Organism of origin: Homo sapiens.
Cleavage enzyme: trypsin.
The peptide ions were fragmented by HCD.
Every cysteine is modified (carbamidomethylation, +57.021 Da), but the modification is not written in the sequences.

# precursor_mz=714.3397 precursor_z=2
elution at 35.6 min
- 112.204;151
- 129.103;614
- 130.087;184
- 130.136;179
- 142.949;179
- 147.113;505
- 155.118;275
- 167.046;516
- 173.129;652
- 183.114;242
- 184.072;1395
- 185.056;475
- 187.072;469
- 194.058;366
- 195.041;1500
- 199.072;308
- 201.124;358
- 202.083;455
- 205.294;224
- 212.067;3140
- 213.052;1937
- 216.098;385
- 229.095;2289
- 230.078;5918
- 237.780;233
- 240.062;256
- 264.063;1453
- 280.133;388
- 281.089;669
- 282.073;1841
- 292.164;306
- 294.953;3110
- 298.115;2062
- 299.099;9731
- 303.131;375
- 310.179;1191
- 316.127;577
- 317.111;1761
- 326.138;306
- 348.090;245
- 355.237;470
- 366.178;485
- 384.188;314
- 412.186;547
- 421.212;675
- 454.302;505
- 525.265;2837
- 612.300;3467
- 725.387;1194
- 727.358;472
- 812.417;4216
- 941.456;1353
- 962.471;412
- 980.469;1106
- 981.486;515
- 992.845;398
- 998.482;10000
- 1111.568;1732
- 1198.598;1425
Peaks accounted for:
129.103 y1-H2O
130.087 y1-NH3
147.113 y1
173.129 int. SI-CO
183.114 int. SI-H2O
187.072 int. GE
201.124 int. SI
202.083 a2
212.067 b2-H2O
213.052 b2-NH3
216.098 int. SQ
230.078 b2
299.099 b3-H2O
303.131 int. SSQ
310.179 y2
317.111 b3
412.186 b4-H2O
421.212 y3-NH3
525.265 y4
612.300 y5
725.387 y6
812.417 y7
941.456 y8
980.469 y9-H2O
998.482 y9
1111.568 y10
1198.598 y11
Proposed peptide: N[Deamidated]NSIGESLSSQYK (confidence 70%); alternatively NN[Deamidated]SIGESLSSQYK (confidence 25%)
The doubt is over which residue is modified.
Protein's organism: Homo sapiens